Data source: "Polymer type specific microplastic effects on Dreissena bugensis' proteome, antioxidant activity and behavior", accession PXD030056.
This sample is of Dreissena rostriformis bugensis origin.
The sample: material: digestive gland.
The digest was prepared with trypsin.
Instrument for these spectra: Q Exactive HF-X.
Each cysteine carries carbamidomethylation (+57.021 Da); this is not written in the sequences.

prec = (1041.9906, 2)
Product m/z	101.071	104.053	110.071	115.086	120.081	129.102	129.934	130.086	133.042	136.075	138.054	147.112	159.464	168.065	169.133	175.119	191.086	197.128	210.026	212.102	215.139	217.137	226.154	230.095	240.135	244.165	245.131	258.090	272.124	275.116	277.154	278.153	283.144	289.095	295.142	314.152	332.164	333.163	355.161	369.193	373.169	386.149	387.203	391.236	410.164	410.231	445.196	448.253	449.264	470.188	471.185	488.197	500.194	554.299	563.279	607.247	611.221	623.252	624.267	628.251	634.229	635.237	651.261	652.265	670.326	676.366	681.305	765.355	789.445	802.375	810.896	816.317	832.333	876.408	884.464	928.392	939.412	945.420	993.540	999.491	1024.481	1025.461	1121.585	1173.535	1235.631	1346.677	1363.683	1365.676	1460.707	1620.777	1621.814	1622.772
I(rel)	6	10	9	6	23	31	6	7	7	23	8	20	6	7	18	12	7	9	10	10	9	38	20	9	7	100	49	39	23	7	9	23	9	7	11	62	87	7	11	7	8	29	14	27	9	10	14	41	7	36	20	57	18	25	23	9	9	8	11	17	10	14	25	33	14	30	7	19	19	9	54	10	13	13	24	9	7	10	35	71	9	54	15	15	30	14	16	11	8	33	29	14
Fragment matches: y(1) +K = 147.112; y(2) +P = 244.165; y(3) +F = 391.236; y(4) +G = 448.253; y(5) +D = 563.279; y(6) +L = 676.366; y(7) +I = 789.445; y(9) +GF = 993.540; y(10) +Q = 1121.585; y(11) +N = 1235.631; y(12) +Q = 1363.683; y(14) +PC = 1620.777; y(14)^2 = 810.896; y(15)^2 +M = 876.408; b(2) +LM = 245.131; b(3) +S = 332.164; y(1)-H2O = 129.102; y(1)-NH3 = 130.086; y(2)-H2O = 226.154; y(12)-NH3 = 1346.677; y(14)-NH3^2 = 802.375; b(3)-H2O = 314.152; b(4)-H2O = 445.196; a(2) = 217.137; int PC-CO = 230.095; int PC = 258.090; int CQ = 289.095; int PCQ = 386.149; int PCQN = 500.194; int PCQNQ = 628.251; imm Q = 101.071; imm M = 104.053; imm F = 120.081; imm C(cam) = 133.042
Call: LMSMPCQNQGFILDGFPK (confidence 99%)
Modifications: only the fixed ones
Elemental formula: C92H143N23O26S3
Precursor mass error: -3.4 ppm
Matched intensity: 52%
Bond coverage: 14 of 17
Observed mass: 2081.967 Da